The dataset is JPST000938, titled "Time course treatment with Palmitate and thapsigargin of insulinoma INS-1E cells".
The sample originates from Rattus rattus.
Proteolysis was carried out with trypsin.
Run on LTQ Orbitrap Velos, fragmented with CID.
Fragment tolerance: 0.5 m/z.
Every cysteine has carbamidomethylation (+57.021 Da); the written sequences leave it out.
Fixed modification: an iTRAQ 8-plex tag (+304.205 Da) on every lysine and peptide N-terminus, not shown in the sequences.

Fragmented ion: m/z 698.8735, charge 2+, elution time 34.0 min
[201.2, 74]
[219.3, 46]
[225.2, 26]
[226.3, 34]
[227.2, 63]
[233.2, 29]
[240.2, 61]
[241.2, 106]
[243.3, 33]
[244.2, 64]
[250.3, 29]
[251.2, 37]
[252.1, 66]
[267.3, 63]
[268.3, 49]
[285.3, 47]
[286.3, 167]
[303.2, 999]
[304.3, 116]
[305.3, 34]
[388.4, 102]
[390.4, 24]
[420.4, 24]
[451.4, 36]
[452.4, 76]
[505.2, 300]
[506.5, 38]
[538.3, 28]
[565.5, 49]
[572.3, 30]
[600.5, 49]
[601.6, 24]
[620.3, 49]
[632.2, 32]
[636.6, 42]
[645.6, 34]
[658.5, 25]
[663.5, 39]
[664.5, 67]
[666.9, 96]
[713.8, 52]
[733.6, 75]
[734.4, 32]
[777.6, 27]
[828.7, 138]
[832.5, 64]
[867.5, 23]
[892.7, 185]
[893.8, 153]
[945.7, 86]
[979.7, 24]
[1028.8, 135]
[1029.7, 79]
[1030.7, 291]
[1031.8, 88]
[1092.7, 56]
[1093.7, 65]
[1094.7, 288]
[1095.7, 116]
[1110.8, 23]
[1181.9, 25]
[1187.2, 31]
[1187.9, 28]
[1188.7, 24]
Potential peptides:
1) M[Oxidation]LVLDSDQR (very high)
PTMs: oxidation on M1
Elemental formula: C51[13C]7H101N16[15N]O20S
Calculated mass: 1395.7335 Da
Share of listed intensity explained: 50%
Bonds covered: 7 of 8
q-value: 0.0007
From protein: mitogen-activated protein kinase (Mapk11, A0A0G2KB06)
Protein positions: 315-323
Precursor neutral mass: 1395.732 Da
Order not shown by the fragments: Q8-R9
Peak labels:
[201.2, 74] <?>
[219.3, 46] <?>
[225.2, 26] <?>
[226.3, 34] <?>
[227.2, 63] <?>
[233.2, 29] <?>
[240.2, 61] <?>
[241.2, 106] <?>
[243.3, 33] <?>
[244.2, 64] <?>
[250.3, 29] <?>
[251.2, 37] <?>
[252.1, 66] <?>
[267.3, 63] <?>
[268.3, 49] <?>
[285.3, 47] <y2-H2O>
[286.3, 167] <y2-NH3>
[303.2, 999] <y2>
[304.3, 116] <?>
[305.3, 34] <?>
[388.4, 102] <?>
[390.4, 24] <?>
[420.4, 24] <?>
[451.4, 36] <?>
[452.4, 76] <b1>
[505.2, 300] <y4>
[506.5, 38] <?>
[538.3, 28] <?>
[565.5, 49] <b2>
[572.3, 30] <?>
[600.5, 49] <?>
[601.6, 24] <?>
[620.3, 49] <y5>
[632.2, 32] <?>
[636.6, 42] <a3>
[645.6, 34] <?>
[658.5, 25] <?>
[663.5, 39] <?>
[664.5, 67] <b3>
[666.9, 96] <?>
[713.8, 52] <?>
[733.6, 75] <y6>
[734.4, 32] <y6 13C>
[777.6, 27] <b4>
[828.7, 138] <?>
[832.5, 64] <y7>
[867.5, 23] <?>
[892.7, 185] <b5>
[893.8, 153] <?>
[945.7, 86] <y8>
[979.7, 24] <b6>
[1028.8, 135] <?>
[1029.7, 79] <?>
[1030.7, 291] <?>
[1031.8, 88] <?>
[1092.7, 56] <?>
[1093.7, 65] <?>
[1094.7, 288] <b7>
[1095.7, 116] <b7 13C>
[1110.8, 23] <?>
[1181.9, 25] <?>
[1187.2, 31] <?>
[1187.9, 28] <?>
[1188.7, 24] <?>